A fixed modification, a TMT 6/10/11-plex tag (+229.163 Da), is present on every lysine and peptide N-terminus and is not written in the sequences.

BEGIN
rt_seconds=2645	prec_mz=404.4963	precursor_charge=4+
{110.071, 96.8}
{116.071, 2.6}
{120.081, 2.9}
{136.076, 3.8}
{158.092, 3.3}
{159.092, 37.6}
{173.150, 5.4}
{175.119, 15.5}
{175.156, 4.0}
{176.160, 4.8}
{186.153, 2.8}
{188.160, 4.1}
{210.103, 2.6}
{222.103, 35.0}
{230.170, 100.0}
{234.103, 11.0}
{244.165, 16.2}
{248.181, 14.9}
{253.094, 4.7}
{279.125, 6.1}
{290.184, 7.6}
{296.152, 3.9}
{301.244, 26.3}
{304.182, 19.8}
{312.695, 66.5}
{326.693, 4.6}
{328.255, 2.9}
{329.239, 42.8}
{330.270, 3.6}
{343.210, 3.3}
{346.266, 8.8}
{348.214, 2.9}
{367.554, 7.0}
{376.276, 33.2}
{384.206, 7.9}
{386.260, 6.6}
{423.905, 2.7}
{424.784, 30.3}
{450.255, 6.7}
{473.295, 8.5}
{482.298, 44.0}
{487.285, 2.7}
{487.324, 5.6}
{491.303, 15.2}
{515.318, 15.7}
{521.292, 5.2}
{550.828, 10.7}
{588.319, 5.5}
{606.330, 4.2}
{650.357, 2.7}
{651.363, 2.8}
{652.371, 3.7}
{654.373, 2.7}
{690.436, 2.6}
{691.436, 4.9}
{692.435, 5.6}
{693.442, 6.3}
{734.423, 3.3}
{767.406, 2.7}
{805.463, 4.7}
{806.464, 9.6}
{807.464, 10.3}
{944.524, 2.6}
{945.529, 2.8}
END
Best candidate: VWHDKDK, probability 0.99
Explained intensity: 59%; Cleavages seen: 6 of 6; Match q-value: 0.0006; Protein's organism: Homo sapiens; Stretches of unproven order: none
Peak assignments:
* 110.071 = H immonium
* 159.092 = W immonium
* 230.170 = cleaved tag
* 253.094 = int. HD
* 301.244 = a1
* 326.693 = b3++
* 329.239 = b1
* 367.554 = y5+++
* 376.276 = y1
* 384.206 = b4++
* 424.784 = y3++
* 473.295 = y2-H2O
* 482.298 = y4++
* 487.324 = a2
* 491.303 = y2
* 515.318 = b2
* 550.828 = y5++
* 588.319 = int. DKD
* 652.371 = b3
* 767.406 = b4

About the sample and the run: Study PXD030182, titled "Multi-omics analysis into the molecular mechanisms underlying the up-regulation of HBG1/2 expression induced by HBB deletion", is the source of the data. The sample comes from Homo sapiens. The sample: strain: HUDEP2; material: cells; mixed conditions: wild type and HBB knockout. enzyme=trypsin. The fragmentation method was HCD, and the measurements were made on LTQ Orbitrap.